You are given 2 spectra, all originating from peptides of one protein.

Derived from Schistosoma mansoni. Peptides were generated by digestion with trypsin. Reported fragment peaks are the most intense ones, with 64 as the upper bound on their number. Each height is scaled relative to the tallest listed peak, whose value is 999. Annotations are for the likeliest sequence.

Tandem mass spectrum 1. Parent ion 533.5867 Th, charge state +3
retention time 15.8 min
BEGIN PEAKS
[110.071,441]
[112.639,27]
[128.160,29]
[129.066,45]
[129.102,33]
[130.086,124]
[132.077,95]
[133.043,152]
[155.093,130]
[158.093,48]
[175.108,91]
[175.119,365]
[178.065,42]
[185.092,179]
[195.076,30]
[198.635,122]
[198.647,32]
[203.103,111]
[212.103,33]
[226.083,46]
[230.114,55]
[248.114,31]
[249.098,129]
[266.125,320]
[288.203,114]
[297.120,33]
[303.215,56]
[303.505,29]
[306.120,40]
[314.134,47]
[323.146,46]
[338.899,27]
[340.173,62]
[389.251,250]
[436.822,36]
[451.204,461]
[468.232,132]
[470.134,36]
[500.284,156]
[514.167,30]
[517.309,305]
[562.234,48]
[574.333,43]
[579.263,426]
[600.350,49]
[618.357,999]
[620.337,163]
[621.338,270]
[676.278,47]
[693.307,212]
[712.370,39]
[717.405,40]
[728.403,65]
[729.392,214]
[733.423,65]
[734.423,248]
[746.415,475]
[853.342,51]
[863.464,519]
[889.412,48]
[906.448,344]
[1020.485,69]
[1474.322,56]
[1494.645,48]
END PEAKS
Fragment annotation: 618.357: y5, 746.415: y6, 451.204: b4, 110.071: immonium H, 579.263: b5, 175.119: y1, 906.448: y7, 266.125: b2, 517.309: y4, 389.251: y3, 729.392: y6-NH3, 693.307: b6, 500.284: y4-NH3, 133.043: immonium C(cam), 249.098: b2-NH3, 288.203: y2, 1020.485: y8, 728.403: y6-H2O, 230.114: internal-QT, 853.342: b7, 600.350: y5-H2O, 158.093: y1-NH3, 562.234: b5-NH3, 889.412: y7-NH3, 676.278: b6-NH3, 323.146: b3, 306.120: b3-NH3, 212.103: internal-QT-H2O, 248.114: b2-H2O
Top candidate: HQGQQNC[Carbamidomethyl]QTQTIR (firm)

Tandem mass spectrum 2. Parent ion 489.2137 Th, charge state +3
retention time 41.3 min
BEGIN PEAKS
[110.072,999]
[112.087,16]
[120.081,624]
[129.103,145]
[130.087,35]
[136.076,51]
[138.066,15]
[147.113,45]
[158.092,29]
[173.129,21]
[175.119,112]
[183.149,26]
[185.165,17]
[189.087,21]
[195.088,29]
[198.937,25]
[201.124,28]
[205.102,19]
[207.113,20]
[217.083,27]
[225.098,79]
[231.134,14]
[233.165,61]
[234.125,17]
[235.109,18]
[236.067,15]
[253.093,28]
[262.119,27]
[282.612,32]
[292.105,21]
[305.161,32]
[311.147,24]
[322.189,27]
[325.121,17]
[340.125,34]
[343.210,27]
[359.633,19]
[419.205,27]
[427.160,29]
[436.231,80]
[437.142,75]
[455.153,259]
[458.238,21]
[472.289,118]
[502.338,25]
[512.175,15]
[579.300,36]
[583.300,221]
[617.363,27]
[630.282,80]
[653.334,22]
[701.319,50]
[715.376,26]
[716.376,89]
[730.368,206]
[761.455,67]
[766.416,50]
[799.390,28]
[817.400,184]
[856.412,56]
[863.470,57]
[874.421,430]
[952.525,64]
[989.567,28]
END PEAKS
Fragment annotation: 110.072: immonium H, 120.081: immonium F, 874.421: y7, 455.153: b4, 583.300: y4, 730.368: y5, 817.400: y6, 175.119: y1, 436.231: y3, 225.098: b2, 437.142: b4-H2O, 856.412: y7-H2O, 340.125: b3, 305.161: y2-NH3, 158.092: y1-NH3, 195.088: internal-HG, 427.160: a4, 799.390: y6-H2O, 253.093: internal-DH, 419.205: y3-NH3, 262.119: internal-FN, 322.189: y2, 207.113: internal-SF-CO, 359.633: b7-H2O++, 235.109: internal-SF, 234.125: internal-FN-CO, 325.121: b6++, 112.087: immonium R-NH3
Top candidate: HSDDHGSFFNFR (firm)
Probably co-isolated: LRDHGLLAKPTHDTIIR, 4+, precursor 489.78. Ions: 502.338: y4, 579.300: b5, 617.363: y5, 952.525: y8

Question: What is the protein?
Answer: DnaJ homolog subfamily B member 9 (G4VEK3).

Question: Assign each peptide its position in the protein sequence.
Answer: HSDDHGSFFNFR (124-135), HQGQQNCQTQTIR (168-180).

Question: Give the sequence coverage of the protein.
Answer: Residue count: 25 covered of 192 total (13%).